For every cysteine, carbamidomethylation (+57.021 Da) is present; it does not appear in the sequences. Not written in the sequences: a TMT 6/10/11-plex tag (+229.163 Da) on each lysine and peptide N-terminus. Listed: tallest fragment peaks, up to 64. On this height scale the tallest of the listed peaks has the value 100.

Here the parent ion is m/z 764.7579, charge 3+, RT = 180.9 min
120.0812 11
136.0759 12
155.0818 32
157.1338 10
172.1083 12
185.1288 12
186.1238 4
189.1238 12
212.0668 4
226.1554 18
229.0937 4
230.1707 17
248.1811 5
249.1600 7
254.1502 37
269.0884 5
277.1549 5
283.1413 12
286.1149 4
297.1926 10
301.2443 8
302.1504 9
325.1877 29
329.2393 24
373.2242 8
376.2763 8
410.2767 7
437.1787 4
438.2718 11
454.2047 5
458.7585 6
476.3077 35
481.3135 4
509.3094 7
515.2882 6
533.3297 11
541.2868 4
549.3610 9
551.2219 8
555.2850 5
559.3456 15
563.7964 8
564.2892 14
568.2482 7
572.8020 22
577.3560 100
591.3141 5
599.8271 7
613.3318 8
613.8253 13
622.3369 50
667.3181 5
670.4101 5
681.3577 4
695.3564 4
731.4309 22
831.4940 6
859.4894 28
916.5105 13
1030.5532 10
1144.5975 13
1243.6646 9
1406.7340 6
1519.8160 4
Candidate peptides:
  VFTPGQGNNVYIFPGVALAV | confident
Elemental formula: C106[13C]4H167N24[15N]O28 | Monoisotopic mass: 2291.2517 Da | Mass error: +0.1 ppm | Share of listed intensity explained: 66% | Species: Homo sapiens | Observed mass: 2291.252 Da | Order taken from the database: P4-G5, F13-L18, A19-V20
Peak labels: 120.0812 [imm(F)], 136.0759 [imm(Y)], 155.0818 [int. PG], 157.1338 [int. AL-CO], 185.1288 [int. AL], 189.1238 [y2], 229.0937 [int. NN], 230.1707 [intact tag], 249.1600 [int. YI-CO], 254.1502 [int. PGV], 277.1549 [int. YI], 283.1413 [int. PGQ], 286.1149 [int. GNN], 301.2443 [a1], 302.1504 [int. FPG], 325.1877 [int. PGVA], 329.2393 [b1], 438.2718 [int. PGVAL], 454.2047 [int. PGQGN], 476.3077 [b2], 509.3094 [int. PGVALA], 549.3610 [a3], 559.3456 [b3-H2O], 568.2482 [int. PGQGNN], 577.3560 [b3], 731.4309 [b5], 831.4940 [a6], 859.4894 [b6], 916.5105 [b7], 1030.5532 [b8], 1144.5975 [b9], 1243.6646 [b10], 1406.7340 [b11], 1519.8160 [b12]

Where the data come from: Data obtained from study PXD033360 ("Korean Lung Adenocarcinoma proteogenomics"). Source species: Homo sapiens. Peptides were generated by digestion with trypsin. Instrument: Q Exactive, HCD.